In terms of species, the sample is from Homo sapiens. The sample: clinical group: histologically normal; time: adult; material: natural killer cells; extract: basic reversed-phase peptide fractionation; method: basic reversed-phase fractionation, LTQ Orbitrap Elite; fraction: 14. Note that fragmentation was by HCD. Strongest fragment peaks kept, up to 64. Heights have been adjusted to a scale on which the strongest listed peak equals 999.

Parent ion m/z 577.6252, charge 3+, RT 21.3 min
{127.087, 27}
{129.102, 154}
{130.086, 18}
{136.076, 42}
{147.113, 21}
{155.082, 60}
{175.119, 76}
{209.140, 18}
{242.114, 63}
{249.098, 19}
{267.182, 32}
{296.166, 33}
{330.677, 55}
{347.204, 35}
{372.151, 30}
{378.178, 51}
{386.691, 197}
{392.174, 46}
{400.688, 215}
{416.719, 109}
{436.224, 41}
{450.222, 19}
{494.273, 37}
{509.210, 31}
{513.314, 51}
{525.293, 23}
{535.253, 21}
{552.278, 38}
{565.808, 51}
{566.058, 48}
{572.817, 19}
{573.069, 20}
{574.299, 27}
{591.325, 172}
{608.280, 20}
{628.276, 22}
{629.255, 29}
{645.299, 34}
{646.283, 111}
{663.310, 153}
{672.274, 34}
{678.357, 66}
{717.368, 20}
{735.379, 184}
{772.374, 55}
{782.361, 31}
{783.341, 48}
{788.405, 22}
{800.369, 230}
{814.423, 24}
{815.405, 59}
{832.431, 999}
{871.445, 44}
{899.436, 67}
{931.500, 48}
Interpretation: KYNEQHVPGSPFTAR (0.99)
Mods: none
Elemental formula: C77H115N23O23
Calculated mass: 1729.8536 Da
Matched intensity: 78%
Backbone bonds with an ion: 10 of 14
From protein: Filamin-A (FLNA, P21333)
Species: Homo sapiens
Precursor neutral mass: 1729.854 Da
Ion assignments: 127.087 int(PG-CO); 136.076 imm. Y; 155.082 int(PG); 175.119 y1; 242.114 int(PGS); 296.166 y5++; 330.677 y6-H2O++; 347.204 y3; 372.151 int(NEQ); 392.174 b6-NH3++; 400.688 b6++; 416.719 y8++; 450.222 b7++; 494.273 y4; 509.210 int(NEQH); 535.253 b4; 574.299 y5-NH3; 591.325 y5; 645.299 b5-H2O; 646.283 b5-NH3; 663.310 b5; 678.357 y6; 717.368 y7-H2O; 735.379 y7; 772.374 a6; 782.361 b6-H2O; 783.341 b6-NH3; 800.369 b6; 814.423 y8-H2O; 815.405 y8-NH3; 832.431 y8; 871.445 a7; 899.436 b7; 931.500 y9